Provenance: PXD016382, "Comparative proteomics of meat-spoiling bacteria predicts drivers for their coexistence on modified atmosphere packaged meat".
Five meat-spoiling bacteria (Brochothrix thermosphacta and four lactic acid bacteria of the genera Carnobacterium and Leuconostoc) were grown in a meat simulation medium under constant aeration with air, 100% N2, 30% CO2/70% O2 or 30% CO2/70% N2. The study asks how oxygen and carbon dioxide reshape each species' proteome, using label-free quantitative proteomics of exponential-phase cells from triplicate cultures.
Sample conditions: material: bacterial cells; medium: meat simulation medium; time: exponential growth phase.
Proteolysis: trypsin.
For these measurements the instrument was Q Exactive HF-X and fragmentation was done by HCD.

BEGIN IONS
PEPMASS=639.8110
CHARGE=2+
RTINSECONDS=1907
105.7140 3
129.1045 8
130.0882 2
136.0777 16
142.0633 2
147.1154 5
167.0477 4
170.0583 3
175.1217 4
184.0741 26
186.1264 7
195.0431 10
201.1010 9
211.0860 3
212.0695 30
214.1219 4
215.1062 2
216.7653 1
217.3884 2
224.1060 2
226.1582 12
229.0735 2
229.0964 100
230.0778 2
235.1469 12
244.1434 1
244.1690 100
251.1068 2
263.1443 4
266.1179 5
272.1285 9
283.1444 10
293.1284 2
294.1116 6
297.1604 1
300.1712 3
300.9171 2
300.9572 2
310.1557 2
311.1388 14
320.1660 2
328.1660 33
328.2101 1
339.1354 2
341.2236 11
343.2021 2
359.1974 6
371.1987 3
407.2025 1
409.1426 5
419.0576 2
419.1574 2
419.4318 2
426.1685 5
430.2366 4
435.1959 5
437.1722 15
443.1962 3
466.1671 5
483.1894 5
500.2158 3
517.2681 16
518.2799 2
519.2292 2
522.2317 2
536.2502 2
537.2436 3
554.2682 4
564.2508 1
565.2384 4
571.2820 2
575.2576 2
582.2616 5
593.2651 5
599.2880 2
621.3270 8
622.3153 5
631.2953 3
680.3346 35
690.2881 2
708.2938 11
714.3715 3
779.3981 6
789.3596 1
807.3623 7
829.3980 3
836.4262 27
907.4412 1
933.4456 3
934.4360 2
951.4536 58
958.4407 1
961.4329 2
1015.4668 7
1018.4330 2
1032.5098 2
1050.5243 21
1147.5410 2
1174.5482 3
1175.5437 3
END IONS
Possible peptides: {"NNVDGVYSADPK": "firm"}
Modified residues: none
Molecular formula: C54H83N15O21
Calculated mass: 1277.5888 Da
Precursor mass error: +14.6 ppm
Intensity explained: 74%
Cleavages seen: 10 of 11
Order not fixed by the main ion series: none
Ion assignments:
y1-H2O	129.10
y1-NH3	130.09
imm(Y)	136.08
y1	147.12
internal NV-CO	186.13
a2	201.10
b2-H2O	211.09
b2-NH3	212.07
internal NV	214.12
internal VD	215.11
y2-H2O	226.16
b2	229.10
internal VY-CO	235.15
y2	244.17
internal YS	251.11
internal VY	263.14
internal VDG	272.13
a3	300.17
b3-H2O	310.16
b3-NH3	311.14
internal GVY	320.17
b3	328.17
y3	359.20
internal VDGV	371.20
b4-NH3	426.17
y4	430.24
internal DGVY	435.20
internal YSAD	437.17
b4	443.20
b5-NH3	483.19
b5	500.22
y5	517.27
b6-NH3	582.26
b6	599.29
precursor-NH3 2+	631.30
y6	680.33
y7	779.40
y8	836.43
y9-H2O	933.45
y9-NH3	934.44
y9	951.45
b10-NH3	1018.43
y10-H2O	1032.51
y10	1050.52
y11-NH3	1147.54